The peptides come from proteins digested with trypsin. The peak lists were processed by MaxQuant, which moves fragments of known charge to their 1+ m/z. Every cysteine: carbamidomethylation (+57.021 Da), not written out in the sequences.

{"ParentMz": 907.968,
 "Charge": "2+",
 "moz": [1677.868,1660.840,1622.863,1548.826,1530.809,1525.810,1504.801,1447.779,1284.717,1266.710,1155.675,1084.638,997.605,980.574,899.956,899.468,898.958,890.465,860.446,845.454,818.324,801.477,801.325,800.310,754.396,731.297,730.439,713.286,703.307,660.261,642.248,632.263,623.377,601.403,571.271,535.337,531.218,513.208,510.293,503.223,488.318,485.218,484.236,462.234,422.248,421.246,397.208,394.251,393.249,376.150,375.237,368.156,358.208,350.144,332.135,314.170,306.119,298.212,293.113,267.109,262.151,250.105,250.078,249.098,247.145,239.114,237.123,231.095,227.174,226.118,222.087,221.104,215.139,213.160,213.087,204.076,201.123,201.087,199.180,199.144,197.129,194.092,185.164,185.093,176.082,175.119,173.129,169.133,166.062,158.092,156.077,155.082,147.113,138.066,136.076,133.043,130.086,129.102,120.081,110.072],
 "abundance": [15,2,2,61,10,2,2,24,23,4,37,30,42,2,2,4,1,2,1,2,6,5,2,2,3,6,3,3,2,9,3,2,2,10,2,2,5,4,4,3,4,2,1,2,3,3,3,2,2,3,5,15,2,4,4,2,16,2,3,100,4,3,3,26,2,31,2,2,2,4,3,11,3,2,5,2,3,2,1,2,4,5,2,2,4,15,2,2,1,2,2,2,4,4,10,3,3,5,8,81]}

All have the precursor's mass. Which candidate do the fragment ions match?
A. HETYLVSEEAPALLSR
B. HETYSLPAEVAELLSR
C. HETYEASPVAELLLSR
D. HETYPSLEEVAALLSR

Answer: C

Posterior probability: 99%
What each peak is: immonium H = 110.07, immonium Y = 136.08, y1-NH3+ = 158.09, int PV-CO = 169.13, int LS-CO = 173.13, y1+ = 175.12, int SP = 185.09, int PV = 197.13, int LL-CO = 199.18, int EA = 201.09, int LS = 201.12, int LL = 227.17, a2+ = 239.11, b2-H2O+ = 249.10, y2+ = 262.15, b2+ = 267.11, int YE = 293.11, int AEL = 314.17, b3-H2O+ = 350.14, y3-NH3+ = 358.21, b3+ = 368.16, y3+ = 375.24, int PVAE = 397.21, y4+ = 488.32, a4+ = 503.22, int PVAEL = 510.29, b4-H2O+ = 513.21, b4+ = 531.22, y5+ = 601.40, int PVAELL = 623.38, a5+ = 632.26, b5-H2O+ = 642.25, b5+ = 660.26, a6+ = 703.31, b6-H2O+ = 713.29, y6+ = 730.44, b6+ = 731.30, y7+ = 801.48, b7+ = 818.32, precursor-H2O++ = 898.96, y9-NH3+ = 980.57, y9+ = 997.61, y10+ = 1084.64, y11+ = 1155.68, y12-H2O+ = 1266.71, y12+ = 1284.72, y13+ = 1447.78, y14-H2O+ = 1530.81, y14+ = 1548.83, y15-NH3+ = 1660.84, y15+ = 1677.87